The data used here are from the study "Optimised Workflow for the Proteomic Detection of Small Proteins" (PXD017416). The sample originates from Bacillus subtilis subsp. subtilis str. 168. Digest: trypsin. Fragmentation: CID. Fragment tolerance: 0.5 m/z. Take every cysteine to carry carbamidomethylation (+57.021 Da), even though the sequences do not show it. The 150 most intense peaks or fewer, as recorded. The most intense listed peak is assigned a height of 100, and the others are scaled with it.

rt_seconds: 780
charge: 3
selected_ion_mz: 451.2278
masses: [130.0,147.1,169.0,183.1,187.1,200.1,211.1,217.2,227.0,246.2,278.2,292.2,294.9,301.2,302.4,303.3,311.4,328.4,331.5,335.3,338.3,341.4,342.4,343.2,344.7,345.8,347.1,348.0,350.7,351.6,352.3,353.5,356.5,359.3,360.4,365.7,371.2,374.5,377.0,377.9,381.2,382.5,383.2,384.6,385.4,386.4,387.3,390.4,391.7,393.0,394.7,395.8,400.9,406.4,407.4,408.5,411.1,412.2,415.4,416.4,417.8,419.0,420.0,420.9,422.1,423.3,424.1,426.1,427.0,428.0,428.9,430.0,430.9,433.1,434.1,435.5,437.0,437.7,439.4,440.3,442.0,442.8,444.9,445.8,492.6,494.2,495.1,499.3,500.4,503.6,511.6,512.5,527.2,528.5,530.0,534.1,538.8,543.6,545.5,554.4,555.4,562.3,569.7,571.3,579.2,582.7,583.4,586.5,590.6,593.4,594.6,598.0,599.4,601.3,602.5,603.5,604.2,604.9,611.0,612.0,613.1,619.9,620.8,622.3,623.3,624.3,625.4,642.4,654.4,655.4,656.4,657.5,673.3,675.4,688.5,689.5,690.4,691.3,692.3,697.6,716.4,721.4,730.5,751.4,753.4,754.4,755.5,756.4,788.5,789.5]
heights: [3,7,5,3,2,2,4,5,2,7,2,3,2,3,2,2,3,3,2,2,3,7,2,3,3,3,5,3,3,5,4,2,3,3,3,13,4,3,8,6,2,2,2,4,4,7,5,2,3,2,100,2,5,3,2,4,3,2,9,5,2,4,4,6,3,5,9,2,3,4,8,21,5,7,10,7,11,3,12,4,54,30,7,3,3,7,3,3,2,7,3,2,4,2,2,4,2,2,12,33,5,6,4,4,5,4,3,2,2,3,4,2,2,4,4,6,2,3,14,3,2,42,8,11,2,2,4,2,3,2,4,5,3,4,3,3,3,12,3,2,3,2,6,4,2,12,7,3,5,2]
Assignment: LMRVTEQM[Oxidation]AEK
Conf.: very strong
Alternative assignments: -
Mods: oxidation on M8 | Calculated mass: 1350.6636 Da | Mass error: -1.5 ppm | From protein: Nucleoside diphosphate kinase (ndk, P31103) | Protein positions: 38-48 | Organism: Bacillus subtilis | Neutral mass: 1350.662 Da | Stretches of unproven order: R3-T5, A9-E10
What each peak is:
mz,ion
619.9,y10++
554.4,y9++
430.0,b7++
611.0,y10-H2O++
365.7,b6++
622.3,y5
147.1,y1
347.1,y3
601.3,b5
623.3,y5 13C